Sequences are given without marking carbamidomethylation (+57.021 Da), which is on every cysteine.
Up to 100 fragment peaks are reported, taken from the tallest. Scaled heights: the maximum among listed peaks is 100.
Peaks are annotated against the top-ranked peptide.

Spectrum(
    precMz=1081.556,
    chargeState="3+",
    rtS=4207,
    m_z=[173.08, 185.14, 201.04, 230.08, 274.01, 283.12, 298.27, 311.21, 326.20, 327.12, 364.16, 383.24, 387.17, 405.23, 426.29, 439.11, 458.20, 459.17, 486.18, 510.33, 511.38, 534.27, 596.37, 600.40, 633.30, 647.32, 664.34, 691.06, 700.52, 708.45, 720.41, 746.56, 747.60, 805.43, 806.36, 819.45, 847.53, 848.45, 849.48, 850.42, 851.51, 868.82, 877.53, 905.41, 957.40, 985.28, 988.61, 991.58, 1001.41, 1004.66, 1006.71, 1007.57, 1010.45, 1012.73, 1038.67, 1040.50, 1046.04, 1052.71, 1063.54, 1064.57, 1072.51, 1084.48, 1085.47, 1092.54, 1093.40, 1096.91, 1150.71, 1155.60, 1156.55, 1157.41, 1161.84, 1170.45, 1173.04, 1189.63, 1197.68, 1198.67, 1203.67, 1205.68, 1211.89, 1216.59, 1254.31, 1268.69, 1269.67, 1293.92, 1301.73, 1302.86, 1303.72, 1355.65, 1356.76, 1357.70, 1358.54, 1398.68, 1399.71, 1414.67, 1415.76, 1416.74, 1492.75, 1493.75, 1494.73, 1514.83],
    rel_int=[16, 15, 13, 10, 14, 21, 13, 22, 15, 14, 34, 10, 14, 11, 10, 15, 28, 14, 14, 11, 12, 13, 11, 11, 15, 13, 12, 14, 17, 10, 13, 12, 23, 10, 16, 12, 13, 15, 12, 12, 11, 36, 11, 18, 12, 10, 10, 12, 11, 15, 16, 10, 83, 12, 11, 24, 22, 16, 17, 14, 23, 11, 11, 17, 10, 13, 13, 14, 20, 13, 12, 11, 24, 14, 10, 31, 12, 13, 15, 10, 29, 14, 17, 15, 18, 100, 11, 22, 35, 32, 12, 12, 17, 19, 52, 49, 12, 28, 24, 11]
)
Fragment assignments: y4 (426.29), y6 (596.37), y11 (1052.71), y23++ (1205.68), y24++ (1254.31), y25+++ (868.82), b2 (201.04), b3 (364.16), b4 (511.38), b12-H2O (1398.68), a2 (173.08), y13 or y25++ (1302.86), y14 or b12-NH3 (1399.71)
Plausible peptides: {"SIYFQPPSFYVSAQDLPHIENGGVAVLTGK[Label:13C(6)15N(2)]": "firm, 99%"}
Modified residues: a heavy SILAC label on K30
Calculated mass: 3241.6539 Da
Intensity explained: 18%
Protein match: Apoptosis-inducing factor 1, mitochondrial (AIFM1, O95831)
Location: 202-231
Neutral mass: 3241.646 Da
Stretches of unproven order: S1-I2, S8-I19, E20-V24, A25-V26, L27-K30

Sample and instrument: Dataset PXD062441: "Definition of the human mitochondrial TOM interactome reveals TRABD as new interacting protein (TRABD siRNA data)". The biological source of the sample is Homo sapiens. The enzyme used for digestion was trypsin. Recorded with HCD fragmentation (instrument: Orbitrap Ascend). Fragment tolerance: 0.5 m/z.